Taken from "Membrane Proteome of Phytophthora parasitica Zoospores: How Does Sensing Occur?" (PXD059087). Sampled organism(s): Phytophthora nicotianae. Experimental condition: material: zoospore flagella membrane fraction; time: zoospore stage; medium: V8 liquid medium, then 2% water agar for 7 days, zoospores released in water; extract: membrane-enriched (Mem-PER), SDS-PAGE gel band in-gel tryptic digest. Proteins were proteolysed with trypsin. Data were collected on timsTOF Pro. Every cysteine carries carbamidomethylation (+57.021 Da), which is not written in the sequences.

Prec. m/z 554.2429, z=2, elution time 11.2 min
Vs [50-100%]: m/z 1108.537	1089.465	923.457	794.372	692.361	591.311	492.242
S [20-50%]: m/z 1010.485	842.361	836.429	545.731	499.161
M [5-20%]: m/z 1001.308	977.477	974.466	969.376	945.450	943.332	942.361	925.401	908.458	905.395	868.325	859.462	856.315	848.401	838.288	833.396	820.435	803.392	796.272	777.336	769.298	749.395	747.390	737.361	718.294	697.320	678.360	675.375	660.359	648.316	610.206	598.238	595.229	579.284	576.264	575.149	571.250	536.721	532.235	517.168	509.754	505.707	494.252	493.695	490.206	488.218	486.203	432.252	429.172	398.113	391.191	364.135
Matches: {"CGSQ(-17.03)TVTTDR": "70%"}
Observed mass: 1106.471 Da
Matched peaks:
* 391.191 = y3
* 492.242 = y4
* 591.311 = y5
* 692.361 = y6
* 803.392 = y7
* 517.168 = b5
* 398.113 = b4-H2O
* 499.161 = b5-H2O
* 598.238 = b6-H2O
* 545.731 = precursor-NH3(2+)